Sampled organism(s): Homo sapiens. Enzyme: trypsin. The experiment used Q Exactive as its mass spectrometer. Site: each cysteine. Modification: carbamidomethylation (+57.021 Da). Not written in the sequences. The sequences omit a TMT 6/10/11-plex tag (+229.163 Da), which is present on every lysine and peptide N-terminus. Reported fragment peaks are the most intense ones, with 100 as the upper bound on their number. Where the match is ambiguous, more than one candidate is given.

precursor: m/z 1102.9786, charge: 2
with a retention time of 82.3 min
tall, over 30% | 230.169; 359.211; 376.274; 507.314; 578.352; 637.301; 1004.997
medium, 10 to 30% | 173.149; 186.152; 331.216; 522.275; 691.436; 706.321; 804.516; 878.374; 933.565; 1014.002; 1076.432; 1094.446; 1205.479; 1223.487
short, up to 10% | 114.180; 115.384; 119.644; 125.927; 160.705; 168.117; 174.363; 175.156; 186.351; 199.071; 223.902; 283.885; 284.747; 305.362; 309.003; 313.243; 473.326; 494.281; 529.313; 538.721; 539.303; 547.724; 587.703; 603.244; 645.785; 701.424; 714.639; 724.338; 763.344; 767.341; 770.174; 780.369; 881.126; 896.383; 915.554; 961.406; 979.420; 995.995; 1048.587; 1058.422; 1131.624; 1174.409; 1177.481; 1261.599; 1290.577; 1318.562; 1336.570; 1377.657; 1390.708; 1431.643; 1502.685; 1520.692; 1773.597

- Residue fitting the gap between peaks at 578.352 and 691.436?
  The two peaks differ by 113.084; this matches leucine or isoleucine (L/I), residue mass 113.084.

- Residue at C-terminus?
  That is lysine (K).

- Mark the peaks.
  376.274 y1 +K, 507.314 y2 +M, 578.352 y3 +A, 691.436 y4 +I, 804.516 y5 +I, 933.565 y6 +E, 1048.587 y7 +D, 359.211 b1 +E, 522.275 b2 +Y, 637.301 b3 +D, 915.554 y6-H2O, 1131.624 y8-H3PO4, 706.321 b4-H3PO4, 763.344 b5-H3PO4, 878.374 b6-H3PO4, 1174.409 b8-H3PO4, 331.216 a1, 494.281 a2, 230.169 tag ion

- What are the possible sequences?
  EYDS(+79.97)GDT(+79.97)DEIIAMK (99%)

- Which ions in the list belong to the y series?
  y1, y2, y3, y4, y5, y6 and y7.

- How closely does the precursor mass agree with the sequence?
  Theoretical m/z 1102.9774; mass error +1.1 ppm.

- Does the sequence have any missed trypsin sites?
  None present.